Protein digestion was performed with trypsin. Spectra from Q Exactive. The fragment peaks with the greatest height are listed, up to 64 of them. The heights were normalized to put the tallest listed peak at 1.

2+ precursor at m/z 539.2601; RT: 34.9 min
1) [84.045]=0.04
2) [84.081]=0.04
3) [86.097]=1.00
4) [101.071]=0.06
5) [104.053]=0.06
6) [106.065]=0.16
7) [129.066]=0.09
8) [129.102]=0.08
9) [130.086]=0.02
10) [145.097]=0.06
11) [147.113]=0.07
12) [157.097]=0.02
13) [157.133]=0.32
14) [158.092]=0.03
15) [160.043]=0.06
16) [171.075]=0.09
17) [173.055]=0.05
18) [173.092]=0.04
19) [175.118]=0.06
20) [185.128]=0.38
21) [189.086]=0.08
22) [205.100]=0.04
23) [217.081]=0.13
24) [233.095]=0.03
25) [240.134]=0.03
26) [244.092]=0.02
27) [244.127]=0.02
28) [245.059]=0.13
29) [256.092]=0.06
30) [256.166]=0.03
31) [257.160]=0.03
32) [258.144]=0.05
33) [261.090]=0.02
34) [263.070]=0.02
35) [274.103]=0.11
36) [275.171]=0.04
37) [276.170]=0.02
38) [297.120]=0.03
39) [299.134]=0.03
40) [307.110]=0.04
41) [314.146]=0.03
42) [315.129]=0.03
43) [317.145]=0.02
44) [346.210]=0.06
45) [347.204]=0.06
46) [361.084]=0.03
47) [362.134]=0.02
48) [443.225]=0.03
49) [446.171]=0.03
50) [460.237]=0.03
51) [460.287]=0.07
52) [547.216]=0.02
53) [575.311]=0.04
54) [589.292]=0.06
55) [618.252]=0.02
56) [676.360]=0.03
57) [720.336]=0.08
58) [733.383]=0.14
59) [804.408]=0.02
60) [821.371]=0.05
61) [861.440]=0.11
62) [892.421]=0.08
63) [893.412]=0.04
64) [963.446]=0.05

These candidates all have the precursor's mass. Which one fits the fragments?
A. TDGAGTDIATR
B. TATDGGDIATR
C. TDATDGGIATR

A
How many b and y ions match? 11 for A, 6 for B and 6 for C.

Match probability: 99%
Explained peaks:
175.118  y1+
276.170  y2+
347.204  y3+
460.287  y4+
575.311  y5+
676.360  y6+
733.383  y7+
804.408  y8+
861.440  y9+
217.081  b2+
274.103  b3+
158.092  y1-NH3+
256.092  b3-H2O+
189.086  a2+
101.071  int. GA-CO
129.066  int. GA
145.097  int. AT-CO
157.133  int. IA-CO
173.055  int. DG
173.092  int. AT
185.128  int. IA
244.092  int. DGA
86.097  L/I immonium